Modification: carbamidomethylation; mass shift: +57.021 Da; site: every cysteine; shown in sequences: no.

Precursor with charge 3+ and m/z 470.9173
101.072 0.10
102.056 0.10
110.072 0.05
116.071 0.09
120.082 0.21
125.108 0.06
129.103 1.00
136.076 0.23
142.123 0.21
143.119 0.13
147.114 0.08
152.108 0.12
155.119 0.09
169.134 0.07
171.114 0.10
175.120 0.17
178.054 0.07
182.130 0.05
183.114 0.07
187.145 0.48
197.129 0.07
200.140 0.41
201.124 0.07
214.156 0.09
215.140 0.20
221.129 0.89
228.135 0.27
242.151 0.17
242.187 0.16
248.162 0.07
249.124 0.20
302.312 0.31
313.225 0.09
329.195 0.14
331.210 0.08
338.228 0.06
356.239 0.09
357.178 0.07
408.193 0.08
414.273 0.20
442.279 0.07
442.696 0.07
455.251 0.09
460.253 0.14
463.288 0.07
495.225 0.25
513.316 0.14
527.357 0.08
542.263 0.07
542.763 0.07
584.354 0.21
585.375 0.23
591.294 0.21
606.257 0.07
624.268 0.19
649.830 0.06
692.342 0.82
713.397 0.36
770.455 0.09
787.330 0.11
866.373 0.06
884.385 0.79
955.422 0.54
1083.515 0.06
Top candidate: LTLKAPYESCTK
P(correct): 0.99
Modified residues: only the fixed ones; Molecular formula: C62H103N15O20S; Monoisotopic mass: 1409.7225 Da; Error: +5.4 ppm; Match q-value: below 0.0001; Species: Bos taurus; Measured neutral mass: 1409.730 Da; Stretches of unproven order: L1-T2
Peak labels:
y1 147.114
y2 248.162
y3 408.193
y4 495.225
y5 624.268
y6 787.330
y7 884.385
y7²⁺ 442.696
y8 955.422
y9 1083.515
y9²⁺ 542.263
b2 215.140
b5 527.357
y1-H2O 129.103
y2-NH3²⁺ 116.071
y5-H2O 606.257
y7-H2O 866.373
b2-H2O 197.129
a2 187.145
int. LKA 313.225
int. TLKA 414.273
imm(E) 102.056
imm(Y) 136.076
y9²⁺ iso1 542.763

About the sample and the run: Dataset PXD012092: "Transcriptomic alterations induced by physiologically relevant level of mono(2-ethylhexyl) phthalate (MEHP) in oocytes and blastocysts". The sample was taken from Bos taurus. The proteins were cleaved with trypsin. The instrument was Q Exactive.